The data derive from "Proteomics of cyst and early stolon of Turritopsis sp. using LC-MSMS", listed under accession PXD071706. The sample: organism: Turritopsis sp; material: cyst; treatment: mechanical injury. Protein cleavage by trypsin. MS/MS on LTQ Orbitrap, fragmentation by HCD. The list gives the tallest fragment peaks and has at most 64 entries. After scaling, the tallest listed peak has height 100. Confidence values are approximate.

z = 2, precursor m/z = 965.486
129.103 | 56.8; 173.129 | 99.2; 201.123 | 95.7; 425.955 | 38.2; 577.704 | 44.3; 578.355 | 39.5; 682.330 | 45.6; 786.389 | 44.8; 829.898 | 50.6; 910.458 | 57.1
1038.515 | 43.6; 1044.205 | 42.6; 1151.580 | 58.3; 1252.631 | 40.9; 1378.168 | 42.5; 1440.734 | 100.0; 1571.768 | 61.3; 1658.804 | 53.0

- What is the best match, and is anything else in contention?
  SLASMSTTLQEVYKDEK
Estimated probability: 99%
Alternatives: n/a

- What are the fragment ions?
  - 129.103: y1-H2O
- 173.129: a2
- 201.123: b2
- 682.330: y5
- 786.389: y13^2
- 829.898: y14^2
- 910.458: y7
- 1038.515: y8
- 1151.580: y9
- 1252.631: y10
- 1440.734: y12
- 1571.768: y13
- 1658.804: y14